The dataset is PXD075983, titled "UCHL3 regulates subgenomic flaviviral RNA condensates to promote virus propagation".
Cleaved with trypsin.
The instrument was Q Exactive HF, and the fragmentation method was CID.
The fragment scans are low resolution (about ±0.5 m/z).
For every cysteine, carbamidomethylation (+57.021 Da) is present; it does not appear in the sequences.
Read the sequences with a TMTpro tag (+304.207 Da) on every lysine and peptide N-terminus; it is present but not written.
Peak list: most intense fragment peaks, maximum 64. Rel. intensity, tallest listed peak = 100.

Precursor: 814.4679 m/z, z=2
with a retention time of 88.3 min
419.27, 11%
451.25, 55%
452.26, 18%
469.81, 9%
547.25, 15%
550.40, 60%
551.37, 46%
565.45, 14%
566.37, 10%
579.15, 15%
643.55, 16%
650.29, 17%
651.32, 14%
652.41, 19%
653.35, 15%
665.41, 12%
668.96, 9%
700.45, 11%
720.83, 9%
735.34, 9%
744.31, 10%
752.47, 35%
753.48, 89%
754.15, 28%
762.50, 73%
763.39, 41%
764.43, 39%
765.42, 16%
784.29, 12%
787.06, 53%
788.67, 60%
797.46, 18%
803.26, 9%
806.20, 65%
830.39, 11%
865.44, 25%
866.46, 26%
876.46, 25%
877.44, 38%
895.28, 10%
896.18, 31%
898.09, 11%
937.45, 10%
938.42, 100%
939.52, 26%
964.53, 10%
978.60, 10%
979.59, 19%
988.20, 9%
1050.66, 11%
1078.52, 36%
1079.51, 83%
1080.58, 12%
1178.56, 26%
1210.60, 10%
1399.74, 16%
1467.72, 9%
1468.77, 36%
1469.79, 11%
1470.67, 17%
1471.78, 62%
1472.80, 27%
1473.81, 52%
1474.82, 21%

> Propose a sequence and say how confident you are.
NCAIISDVK 0.99

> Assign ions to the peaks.
* 419.27 = b1
* 451.25 = y1
* 452.26 = y1 M+1
* 550.40 = y2
* 579.15 = b2
* 650.29 = b3
* 665.41 = y3
* 752.47 = y4
* 865.44 = y5
* 876.46 = b5
* 978.60 = y6
* 1078.52 = b7

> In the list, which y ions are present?
y1, y2, y3, y4, y5 and y6.